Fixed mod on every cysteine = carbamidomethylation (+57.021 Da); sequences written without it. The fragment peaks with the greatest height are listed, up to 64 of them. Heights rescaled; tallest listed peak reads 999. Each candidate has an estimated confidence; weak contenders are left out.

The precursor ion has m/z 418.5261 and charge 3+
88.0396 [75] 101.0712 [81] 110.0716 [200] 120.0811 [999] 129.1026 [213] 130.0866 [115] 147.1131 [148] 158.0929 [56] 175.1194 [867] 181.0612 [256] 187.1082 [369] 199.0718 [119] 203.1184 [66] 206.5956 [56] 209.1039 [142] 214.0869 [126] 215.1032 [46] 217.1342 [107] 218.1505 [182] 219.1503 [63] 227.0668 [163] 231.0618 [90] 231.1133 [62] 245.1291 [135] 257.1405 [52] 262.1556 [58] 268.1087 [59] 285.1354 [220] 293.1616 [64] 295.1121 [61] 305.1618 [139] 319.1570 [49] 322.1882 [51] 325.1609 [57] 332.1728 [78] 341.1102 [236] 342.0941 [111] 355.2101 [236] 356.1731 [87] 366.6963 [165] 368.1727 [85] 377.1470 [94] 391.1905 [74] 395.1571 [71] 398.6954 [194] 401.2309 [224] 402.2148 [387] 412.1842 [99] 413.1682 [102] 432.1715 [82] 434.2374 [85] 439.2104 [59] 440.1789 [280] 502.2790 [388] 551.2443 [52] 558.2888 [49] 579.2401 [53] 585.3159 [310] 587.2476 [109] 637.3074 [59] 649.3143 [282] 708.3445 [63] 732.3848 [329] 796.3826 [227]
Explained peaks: immonium F 120.0811 | y4 502.2790 | y6-CH4SO 732.3848 | y5-CH4SO 585.3159 | y5 649.3143 | b4-H2O 440.1789 | b3-H2O 341.1102 | y3 355.2101 | y6 796.3826 | y1-H2O 129.1026 | immonium H 110.0716 | y6^2+ 398.6954 | y2 218.1505 | y6-CH4SO^2+ 366.6963 | b2-NH3 227.0668 | y1 147.1131 | y1-NH3 130.0866 | b3-NH3 342.0941 | b5-H2O 587.2476 | FHA internal 356.1731 | M[+15.9949]FH internal 432.1715 | a1 101.0712 | immonium D 88.0396 | y5-CH4SO^2+ 293.1616 | y2 13C 219.1503 | y5^2+ 325.1609 | FM[+15.9949]FH internal 579.2401
Putative peptide: QDDVFM[+15.9949]FHAK
Confidence: 99%
Alternative assignments: n/a
Modified residues: oxidation on M6
Theoretical neutral mass: 1252.5547 Da
Error: +1.4 ppm
Intensity explained: 53%
Cleavages seen: 6 of 9
Order taken from the database: Q1-V4

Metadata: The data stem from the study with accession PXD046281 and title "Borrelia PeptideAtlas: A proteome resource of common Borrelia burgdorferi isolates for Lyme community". The sample originates from Borreliella burgdorferi. Sample conditions: run type: fraction series; strain: B31-5A4; extract: total proteome, high pH reversed-phase fractionation; fraction: fraction 14.